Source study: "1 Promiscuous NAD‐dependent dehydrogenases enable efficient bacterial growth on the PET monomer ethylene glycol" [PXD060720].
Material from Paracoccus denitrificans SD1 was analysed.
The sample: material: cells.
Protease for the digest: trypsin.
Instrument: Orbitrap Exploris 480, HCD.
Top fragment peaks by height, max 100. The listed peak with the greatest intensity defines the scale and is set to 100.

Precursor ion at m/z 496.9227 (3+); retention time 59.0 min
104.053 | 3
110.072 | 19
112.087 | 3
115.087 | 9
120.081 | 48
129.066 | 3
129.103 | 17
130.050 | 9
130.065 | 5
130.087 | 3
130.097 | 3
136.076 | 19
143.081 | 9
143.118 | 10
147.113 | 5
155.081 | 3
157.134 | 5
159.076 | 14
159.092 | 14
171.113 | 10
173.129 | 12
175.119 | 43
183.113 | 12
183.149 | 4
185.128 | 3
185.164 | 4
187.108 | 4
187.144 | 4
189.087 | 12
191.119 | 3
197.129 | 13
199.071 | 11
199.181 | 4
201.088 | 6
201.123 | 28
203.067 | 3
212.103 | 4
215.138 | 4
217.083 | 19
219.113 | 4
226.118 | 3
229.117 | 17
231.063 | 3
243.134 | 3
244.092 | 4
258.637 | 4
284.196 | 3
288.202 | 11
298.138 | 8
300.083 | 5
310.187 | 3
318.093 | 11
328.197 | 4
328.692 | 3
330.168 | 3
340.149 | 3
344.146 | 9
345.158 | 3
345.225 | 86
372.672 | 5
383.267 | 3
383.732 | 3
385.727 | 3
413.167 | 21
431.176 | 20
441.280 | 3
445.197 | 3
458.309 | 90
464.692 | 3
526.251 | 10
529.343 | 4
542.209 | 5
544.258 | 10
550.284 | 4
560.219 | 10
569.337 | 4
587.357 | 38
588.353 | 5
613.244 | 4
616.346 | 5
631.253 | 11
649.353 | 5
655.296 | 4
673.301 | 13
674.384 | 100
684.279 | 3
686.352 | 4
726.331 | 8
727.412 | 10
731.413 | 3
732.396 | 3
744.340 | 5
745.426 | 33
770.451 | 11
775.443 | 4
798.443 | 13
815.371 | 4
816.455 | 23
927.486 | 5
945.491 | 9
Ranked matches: {"LDDSIEAASEIGIR": "99%"}
Elemental formula: C62H105N17O25
Theoretical neutral mass: 1487.7468 Da
Precursor mass error: -0.3 ppm
Intensity explained: 68%
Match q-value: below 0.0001
Organism: Paracoccus denitrificans
Measured neutral mass: 1487.746 Da
Labelled peaks: 674.384 is y6, 458.309 is y4, 345.225 is y3, 175.119 is y1, 587.357 is y5, 745.426 is y7, 201.123 is a2, 816.455 is y8, 413.167 is b4-H2O, 431.176 is b4, 217.083 is int(SE), 229.117 is b2, 159.076 is int(AS), 798.443 is y8-H2O, 673.301 is b6, 189.087 is int(SE-CO), 199.071 is int(SE-H2O), 318.093 is int(DDS), 288.202 is y2, 544.258 is b5, 143.118 is int(IG-CO), 171.113 is int(IG), 727.412 is y7-H2O, 526.251 is b5-H2O, 945.491 is y9, 344.146 is b3, 143.081 is int(AA), 115.087 is int(AA-CO), 726.331 is b7-H2O, 201.088 is int(EA), 744.340 is b7, 300.083 is int(DDS-H2O), 927.486 is y9-H2O, 215.138 is int(IE-CO), 655.296 is b6-H2O, 569.337 is y5-H2O, 328.197 is y3-NH3, 815.371 is b8, 112.087 is imm(R-NH3), 231.063 is int(DD), 328.692 is y6-H2O^2, 243.134 is int(IE), 203.067 is int(DS), 441.280 is y4-NH3, 284.196 is int(IGI)